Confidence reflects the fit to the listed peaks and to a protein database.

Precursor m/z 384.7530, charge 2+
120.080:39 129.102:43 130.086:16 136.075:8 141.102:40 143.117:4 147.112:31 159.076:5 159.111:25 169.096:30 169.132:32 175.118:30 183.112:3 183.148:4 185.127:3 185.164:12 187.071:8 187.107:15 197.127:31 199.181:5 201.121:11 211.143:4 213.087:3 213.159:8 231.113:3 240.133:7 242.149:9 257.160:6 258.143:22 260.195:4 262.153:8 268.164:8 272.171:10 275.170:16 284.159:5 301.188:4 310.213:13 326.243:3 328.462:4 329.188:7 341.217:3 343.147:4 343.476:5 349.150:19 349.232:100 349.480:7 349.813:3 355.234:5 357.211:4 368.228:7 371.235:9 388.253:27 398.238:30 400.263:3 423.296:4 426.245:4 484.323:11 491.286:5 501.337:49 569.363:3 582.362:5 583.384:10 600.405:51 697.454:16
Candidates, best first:
  APVILQK [0.99]
Mods: none
Elemental formula: C36H65N9O9
Mass error: +1.2 ppm
Bonds covered: 6 of 6
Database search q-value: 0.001
Protein: E3 ubiquitin-protein ligase UBR5 (ubr-5, G5EDT9)
Position in protein: 738-744
Stretches of unproven order: none
Fragment matches: y1-H2O = 129.10; y1-NH3 = 130.09; a2 = 141.10; y1 = 147.11; b2 = 169.10; int(PV-CO) = 169.13; int(VI-CO) = 185.16; int(PV) = 197.13; int(VI) = 213.16; int(LQ) = 242.15; y2-H2O = 257.16; y2-NH3 = 258.14; b3 = 268.16; y2 = 275.17; int(PVI) = 310.21; int(VIL) = 326.24; y6(2+) = 349.23; int(ILQ) = 355.23; y3 = 388.25; int(PVIL) = 423.30; y4 = 501.34; y5-NH3 = 583.38; y5 = 600.41; y6 = 697.45

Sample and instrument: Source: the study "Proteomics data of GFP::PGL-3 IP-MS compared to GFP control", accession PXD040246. Sample organism: Caenorhabditis elegans. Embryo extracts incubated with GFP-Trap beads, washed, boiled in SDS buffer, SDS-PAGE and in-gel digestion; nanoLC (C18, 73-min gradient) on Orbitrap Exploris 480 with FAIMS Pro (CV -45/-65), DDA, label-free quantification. For digestion, trypsin was used. Fragmentation was carried out by HCD, with Orbitrap Exploris 480 as the instrument.